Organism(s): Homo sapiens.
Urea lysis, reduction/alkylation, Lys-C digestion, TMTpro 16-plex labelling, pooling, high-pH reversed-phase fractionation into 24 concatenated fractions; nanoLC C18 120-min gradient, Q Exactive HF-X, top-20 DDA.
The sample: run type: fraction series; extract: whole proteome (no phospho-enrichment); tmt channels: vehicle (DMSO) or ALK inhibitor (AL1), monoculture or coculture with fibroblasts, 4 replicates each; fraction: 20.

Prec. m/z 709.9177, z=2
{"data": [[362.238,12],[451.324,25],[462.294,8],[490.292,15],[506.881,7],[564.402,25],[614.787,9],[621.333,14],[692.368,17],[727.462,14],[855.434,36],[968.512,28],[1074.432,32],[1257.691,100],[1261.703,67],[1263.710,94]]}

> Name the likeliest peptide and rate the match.
1. (+304.21)-GQMAYIK(+304.21)	0.99

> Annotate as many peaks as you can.
| m/z | ion |
|---|---|
| 362.238 | b1 |
| 451.324 | y1 |
| 462.294 | a2 |
| 490.292 | b2 |
| 564.402 | y2 |
| 621.333 | b3 |
| 692.368 | b4 |
| 727.462 | y3 |
| 855.434 | b5 |
| 968.512 | b6 |

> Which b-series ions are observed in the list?
b1, b2, b3, b4, b5 and b6.